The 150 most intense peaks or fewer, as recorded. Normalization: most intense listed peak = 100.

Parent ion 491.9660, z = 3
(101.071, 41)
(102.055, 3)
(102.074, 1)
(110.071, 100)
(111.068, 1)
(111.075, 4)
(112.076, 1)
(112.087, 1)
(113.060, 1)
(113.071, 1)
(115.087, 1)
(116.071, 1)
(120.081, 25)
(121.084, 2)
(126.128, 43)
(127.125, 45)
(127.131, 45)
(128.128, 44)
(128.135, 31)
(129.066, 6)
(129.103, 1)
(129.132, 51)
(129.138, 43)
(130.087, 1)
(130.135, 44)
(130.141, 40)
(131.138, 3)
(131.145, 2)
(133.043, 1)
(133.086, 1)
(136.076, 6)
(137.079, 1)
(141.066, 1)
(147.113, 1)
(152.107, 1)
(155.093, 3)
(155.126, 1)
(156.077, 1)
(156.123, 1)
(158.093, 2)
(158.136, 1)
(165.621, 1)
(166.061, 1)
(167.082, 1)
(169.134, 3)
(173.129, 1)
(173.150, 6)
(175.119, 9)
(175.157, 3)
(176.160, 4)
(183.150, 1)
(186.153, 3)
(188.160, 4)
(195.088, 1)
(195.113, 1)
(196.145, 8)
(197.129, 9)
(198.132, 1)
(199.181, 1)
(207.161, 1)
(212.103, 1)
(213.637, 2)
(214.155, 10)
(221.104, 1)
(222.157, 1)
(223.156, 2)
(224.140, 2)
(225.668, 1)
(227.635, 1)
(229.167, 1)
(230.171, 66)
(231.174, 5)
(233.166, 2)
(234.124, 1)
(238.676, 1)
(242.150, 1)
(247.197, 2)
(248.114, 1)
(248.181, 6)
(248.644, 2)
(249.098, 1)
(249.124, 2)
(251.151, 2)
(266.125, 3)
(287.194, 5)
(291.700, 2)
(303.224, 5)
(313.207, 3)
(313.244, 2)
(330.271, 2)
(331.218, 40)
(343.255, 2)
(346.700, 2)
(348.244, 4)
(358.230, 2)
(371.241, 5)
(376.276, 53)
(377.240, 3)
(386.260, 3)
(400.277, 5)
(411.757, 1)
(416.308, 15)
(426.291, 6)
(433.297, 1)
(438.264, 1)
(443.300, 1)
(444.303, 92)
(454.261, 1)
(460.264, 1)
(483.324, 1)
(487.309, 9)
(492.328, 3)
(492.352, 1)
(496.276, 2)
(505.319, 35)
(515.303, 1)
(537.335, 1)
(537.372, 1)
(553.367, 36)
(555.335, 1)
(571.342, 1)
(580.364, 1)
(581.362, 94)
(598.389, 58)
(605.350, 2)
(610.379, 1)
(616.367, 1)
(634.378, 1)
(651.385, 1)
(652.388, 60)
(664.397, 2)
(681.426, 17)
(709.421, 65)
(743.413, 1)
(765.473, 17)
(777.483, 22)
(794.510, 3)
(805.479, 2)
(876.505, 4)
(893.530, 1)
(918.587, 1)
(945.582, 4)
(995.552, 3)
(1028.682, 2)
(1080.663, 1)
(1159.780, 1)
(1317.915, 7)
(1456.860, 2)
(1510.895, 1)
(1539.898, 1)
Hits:
* [TMT6plex]-TLHQIFEK[TMT6plex], 0.99
Modified residues: a TMT 6/10/11-plex tag on the N-terminus and a TMT 6/10/11-plex tag on K8; Calculated monoisotopic mass: 1472.8757 Da; Precursor error: +0.3 ppm; Intensity explained: 81%; Bond coverage: 7 of 7; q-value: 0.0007; Precursor neutral mass: 1472.876 Da; Order not shown by the fragments: none
Fragment annotation: 110.071 immonium H | 581.362 b3 | 444.303 b2 | 230.171 whole tag | 709.421 b4 | 652.388 y3 | 376.276 y1 | 129.132 reporter ion | 127.125 reporter ion | 127.131 reporter ion | 128.128 reporter ion | 130.135 reporter ion | 129.138 reporter ion | 126.128 reporter ion | 101.071 immonium Q | 331.218 b1 | 130.141 reporter ion | 553.367 a3 | 505.319 y2 | 128.135 reporter ion | 120.081 immonium F | 765.473 y4 | 681.426 a4 | 416.308 a2 | 214.155 internal QI-CO | 487.309 y2-H2O | 426.291 b2-H2O | 303.224 a1 | 231.174 whole tag M+1 | 876.505 y5-NH3 | 111.075 immonium H M+1 | 266.125 internal HQ | 102.055 immonium E | 131.138 reporter ion | 346.700 b4-NH3++ | 251.151 internal LH | 131.145 reporter ion | 121.084 immonium F M+1 | 223.156 internal LH-CO | 805.479 b5-NH3 | 242.150 internal QI | 438.264 y5-H2O++ | 411.757 b5++ | 893.530 y5 | 102.074 immonium Q M+1 | 634.378 y3-H2O

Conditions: Biological source: Homo sapiens. Experimental condition: strain: iPSC line with NKX2-1 GFP and SFTPC tdTomato reporters; material: iPSC-derived alveolar epithelial type 2 cells; genotype: doxycycline-inducible KRAS G12D in AAVS1; extract: whole proteome; tmt mix: doxycycline vs vehicle. Digestion: trypsin. The instrument in this experiment was Q Exactive HF-X. Charge deconvolution was applied to those fragments whose charge was readable.